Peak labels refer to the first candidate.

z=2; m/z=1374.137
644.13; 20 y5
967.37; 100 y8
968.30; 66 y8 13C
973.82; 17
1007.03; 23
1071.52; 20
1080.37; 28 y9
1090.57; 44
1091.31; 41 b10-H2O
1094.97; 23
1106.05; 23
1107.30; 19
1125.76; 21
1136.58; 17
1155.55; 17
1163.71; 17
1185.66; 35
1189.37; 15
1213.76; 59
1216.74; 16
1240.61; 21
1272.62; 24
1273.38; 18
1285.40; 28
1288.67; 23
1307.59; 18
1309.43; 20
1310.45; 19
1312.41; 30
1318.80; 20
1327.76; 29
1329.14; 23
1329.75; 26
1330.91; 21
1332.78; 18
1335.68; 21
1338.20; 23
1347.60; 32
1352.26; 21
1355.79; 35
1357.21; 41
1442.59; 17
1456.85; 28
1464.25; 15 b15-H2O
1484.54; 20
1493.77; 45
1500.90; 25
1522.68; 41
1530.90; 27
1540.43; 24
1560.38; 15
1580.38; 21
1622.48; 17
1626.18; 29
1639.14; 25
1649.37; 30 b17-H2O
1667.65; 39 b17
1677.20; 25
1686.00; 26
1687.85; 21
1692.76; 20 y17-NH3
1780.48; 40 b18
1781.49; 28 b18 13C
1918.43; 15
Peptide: (ac)-ASC(cam)C(cam)AC(cam)TNAAGGSTANALPLIC(cam)LVPR [tentative]

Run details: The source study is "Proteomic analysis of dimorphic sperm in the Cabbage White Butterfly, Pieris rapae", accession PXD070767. Organism of origin: Pieris rapae rapae. Experimental condition: health: wild-caught adult male. Digestion protease: trypsin. Instrument: Orbitrap Fusion Lumos (fragmentation by CID). Expect fragment mass errors of up to 0.5 m/z.